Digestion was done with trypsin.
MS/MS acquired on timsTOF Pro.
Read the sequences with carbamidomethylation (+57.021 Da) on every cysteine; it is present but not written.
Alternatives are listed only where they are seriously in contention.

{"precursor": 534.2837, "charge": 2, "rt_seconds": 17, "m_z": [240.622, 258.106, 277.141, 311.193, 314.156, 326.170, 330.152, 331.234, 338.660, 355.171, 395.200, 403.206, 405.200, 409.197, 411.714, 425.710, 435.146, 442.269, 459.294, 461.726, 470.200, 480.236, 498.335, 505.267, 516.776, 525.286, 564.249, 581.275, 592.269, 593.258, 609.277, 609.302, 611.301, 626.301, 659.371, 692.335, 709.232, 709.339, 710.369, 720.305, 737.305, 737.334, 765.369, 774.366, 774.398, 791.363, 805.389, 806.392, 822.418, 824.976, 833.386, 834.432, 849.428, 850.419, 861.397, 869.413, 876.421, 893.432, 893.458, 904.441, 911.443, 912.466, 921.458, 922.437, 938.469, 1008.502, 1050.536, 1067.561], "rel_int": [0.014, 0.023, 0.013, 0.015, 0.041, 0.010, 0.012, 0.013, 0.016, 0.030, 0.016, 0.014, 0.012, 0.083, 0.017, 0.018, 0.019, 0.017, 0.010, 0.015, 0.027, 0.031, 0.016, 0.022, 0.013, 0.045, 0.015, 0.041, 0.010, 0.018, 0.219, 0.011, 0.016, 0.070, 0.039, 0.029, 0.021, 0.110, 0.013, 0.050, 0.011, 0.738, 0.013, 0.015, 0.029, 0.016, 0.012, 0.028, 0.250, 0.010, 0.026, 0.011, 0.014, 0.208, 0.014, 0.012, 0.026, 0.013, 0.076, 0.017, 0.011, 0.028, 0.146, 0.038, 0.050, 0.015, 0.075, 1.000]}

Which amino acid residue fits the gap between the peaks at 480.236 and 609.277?
With a residue mass of 129.043, glutamate (E) matches the gap of 129.041.

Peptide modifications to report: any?
None to report.

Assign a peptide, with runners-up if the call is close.
RHDAEQIAK
Chance of being right: 99%
Alternative assignments: -

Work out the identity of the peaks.
b4^2 at 240.622 | b2-NH3 at 277.141 | y3 at 331.234 | b3 at 409.197 | b7^2 at 425.710 | y4-NH3 at 442.269 | y4 at 459.294 | b4 at 480.236 | p-H2O^2 at 525.286 | b5 at 609.277 | y6 at 659.371 | a6 at 709.339 | b6-NH3 at 720.305 | b6 at 737.334 | y7 at 774.398 | a7 at 822.418 | b7-NH3 at 833.386 | b7 at 850.419 | y8-H2O at 893.458 | b8-NH3 at 904.441 | y8 at 911.443 | b8 at 921.458 | p at 1067.561

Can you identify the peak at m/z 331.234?
The signal at m/z 331.234 is annotated y3: the last 3 residues (IAK), charge 1+.